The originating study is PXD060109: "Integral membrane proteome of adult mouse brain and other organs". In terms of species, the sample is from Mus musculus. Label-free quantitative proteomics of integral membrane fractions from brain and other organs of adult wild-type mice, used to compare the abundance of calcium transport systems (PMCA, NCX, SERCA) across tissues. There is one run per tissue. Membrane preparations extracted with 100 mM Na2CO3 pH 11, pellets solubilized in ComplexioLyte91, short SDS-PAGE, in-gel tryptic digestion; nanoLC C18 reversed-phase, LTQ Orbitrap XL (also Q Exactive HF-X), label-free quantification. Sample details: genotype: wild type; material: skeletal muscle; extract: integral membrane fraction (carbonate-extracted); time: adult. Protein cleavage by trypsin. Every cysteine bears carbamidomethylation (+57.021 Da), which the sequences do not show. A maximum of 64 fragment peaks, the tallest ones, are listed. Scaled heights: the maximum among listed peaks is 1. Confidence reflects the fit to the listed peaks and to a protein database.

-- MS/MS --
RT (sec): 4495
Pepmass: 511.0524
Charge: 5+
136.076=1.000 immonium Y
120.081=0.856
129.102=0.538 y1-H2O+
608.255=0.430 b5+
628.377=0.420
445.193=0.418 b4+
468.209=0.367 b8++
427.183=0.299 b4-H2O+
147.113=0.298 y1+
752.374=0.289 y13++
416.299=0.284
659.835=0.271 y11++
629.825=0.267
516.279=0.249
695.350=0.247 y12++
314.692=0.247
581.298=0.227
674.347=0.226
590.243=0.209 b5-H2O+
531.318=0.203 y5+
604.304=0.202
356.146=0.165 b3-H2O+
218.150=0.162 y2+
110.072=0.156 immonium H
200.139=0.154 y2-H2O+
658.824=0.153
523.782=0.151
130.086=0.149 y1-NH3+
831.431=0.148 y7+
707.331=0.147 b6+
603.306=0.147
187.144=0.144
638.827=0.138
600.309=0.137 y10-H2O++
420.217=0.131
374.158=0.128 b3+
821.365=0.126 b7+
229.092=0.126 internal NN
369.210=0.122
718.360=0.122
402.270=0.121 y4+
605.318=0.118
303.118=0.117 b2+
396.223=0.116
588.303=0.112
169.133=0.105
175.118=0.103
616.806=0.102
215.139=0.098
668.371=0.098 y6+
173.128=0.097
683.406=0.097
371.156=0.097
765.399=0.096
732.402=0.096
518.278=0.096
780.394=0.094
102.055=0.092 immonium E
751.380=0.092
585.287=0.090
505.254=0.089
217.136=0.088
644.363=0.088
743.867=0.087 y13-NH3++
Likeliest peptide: (fo)-HHAAYVNNLNATEEKYHEALAK
Probability: 0.85
Next best: none in contention
Chemical formula: C112H167N33O36
Share of listed intensity explained: 53%
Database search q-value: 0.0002
Stretches of unproven order: H1-H2, T12-K15, A19-L20